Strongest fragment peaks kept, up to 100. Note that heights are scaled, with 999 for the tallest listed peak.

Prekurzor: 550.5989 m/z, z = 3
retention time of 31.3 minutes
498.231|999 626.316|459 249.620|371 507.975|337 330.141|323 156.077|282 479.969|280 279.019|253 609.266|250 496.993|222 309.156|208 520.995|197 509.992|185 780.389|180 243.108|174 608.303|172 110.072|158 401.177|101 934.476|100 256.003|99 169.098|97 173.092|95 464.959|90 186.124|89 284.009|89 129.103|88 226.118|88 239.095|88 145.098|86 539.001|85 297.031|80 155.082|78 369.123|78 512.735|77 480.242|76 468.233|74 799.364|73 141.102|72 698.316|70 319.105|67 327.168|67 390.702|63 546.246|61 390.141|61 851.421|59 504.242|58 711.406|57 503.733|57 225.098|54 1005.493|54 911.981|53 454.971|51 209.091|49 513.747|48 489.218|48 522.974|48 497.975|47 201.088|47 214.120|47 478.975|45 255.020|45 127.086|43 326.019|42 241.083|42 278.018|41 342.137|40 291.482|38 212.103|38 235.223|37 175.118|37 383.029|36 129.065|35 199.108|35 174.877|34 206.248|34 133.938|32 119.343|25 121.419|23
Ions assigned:
156.08 y1 +H
243.11 y2 +S
330.14 y3 +S
401.18 y4 +A
498.23 y5 +P
249.62 y5^2
698.32 y7 +AQ(+0.98)
799.36 y8 +T
512.74 y11^2 +PGA
169.10 b2 +AP
626.32 b6
780.39 b8 +PG
851.42 b9 +A
225.10 y2-H2O
609.27 y6-H2O
503.73 y11-H2O^2
480.24 b5-H2O
608.30 b6-H2O
934.48 b10-H2O
1005.49 b11-H2O
141.10 a2
127.09 int PG-CO
129.07 int GA
145.10 int AT-CO
155.08 int PG
173.09 int AT
201.09 int AQ(+0.98)
226.12 int QP
327.17 int PGAT
110.07 immonium H
Possible sequences:
1. APETVQPGATAQ(+0.98)PASSH (almost certain, 99%)
Modifications: deamidation on Q12
Calculated mass: 1648.7693 Da
Explained intensity: 55%
Backbone bonds with an ion: 10 of 16
Protein: SHC-transforming protein 4 (SHC4, Q6S5L8)
Taxon: Homo sapiens

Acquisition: Sample origin: Homo sapiens. Fragmentation type: HCD.